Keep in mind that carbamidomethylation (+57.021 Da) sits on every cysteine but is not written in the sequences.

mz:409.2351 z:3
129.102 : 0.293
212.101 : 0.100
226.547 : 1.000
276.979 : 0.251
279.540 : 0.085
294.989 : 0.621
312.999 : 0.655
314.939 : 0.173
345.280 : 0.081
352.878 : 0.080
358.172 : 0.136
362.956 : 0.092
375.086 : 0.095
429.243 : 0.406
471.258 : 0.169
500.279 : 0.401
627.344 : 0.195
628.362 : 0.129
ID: DGKGIVGVAPNAK
How sure: 90%
PTMs: none; Theoretical neutral mass: 1224.6826 Da; Intensity explained: 32%; Bonds covered: 5 of 12; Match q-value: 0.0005; From protein: Serine protease, subtilisin family (SAMN02745226_01890, A0A1M7TDR3); Position in protein: 245-257; Observed mass: 1224.683 Da
Labelled peaks: y4 (429.243); y5 (500.279); b4 (358.172); b5 (471.258); b7 (627.344); y1-H2O (129.102)

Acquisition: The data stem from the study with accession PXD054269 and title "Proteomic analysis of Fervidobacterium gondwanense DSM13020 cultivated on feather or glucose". Taxonomy: Fervidobacterium gondwanense DSM 13020. Digestion of the proteins employed trypsin. Instrument used: Orbitrap Exploris 480.